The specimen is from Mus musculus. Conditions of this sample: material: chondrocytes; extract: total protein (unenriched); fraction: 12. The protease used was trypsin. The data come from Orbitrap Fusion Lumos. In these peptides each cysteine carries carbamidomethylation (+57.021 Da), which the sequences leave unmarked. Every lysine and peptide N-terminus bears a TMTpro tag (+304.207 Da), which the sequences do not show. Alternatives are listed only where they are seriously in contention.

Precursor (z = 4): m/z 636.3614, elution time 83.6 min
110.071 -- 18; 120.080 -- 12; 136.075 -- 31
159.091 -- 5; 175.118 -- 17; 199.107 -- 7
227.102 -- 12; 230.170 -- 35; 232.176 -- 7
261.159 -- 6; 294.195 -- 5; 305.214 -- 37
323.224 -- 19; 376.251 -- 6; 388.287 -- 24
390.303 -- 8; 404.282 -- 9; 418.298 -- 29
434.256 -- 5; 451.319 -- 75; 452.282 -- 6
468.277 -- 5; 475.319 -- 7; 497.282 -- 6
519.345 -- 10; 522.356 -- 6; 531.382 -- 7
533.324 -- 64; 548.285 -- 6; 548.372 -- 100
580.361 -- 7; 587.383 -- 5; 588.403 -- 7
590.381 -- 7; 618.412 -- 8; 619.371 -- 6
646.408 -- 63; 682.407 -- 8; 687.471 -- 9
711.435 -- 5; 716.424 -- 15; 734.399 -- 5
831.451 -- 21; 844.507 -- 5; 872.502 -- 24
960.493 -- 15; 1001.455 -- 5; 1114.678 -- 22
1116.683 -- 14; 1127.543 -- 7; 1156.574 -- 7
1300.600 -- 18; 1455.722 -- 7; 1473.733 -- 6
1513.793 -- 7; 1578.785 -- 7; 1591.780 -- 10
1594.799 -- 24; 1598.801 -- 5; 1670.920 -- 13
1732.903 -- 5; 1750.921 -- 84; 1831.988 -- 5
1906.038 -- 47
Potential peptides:
1. LDLPEPGKEDEYPK (very strong)
PTMs: only the fixed ones | Chemical formula: C97[13C]21H187N19[15N]6O35 | Theoretical neutral mass: 2541.4148 Da | Intensity explained: 49% | Backbone bonds with an ion: 7 of 13 | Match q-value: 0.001 | Species: Mus musculus | Precursor neutral mass: 2541.416 Da | Stretches of unproven order: P4-E5, P6-E11
Fragment annotation:
  136.075 imm(Y)
  305.214 intact tag
  390.303 a1+
  418.298 b1+
  451.319 y1+
  533.324 b2+
  548.372 y2+
  587.383 internal-PGK
  618.412 a3+
  619.371 internal-GKE
  646.408 b3+
  711.435 y3+
  716.424 internal-EPGK
  734.399 internal-GKED
  831.451 internal-PGKED
  844.507 a5+
  872.502 b5+
  960.493 internal-PGKEDE
  1670.920 y9+
  1831.988 b11+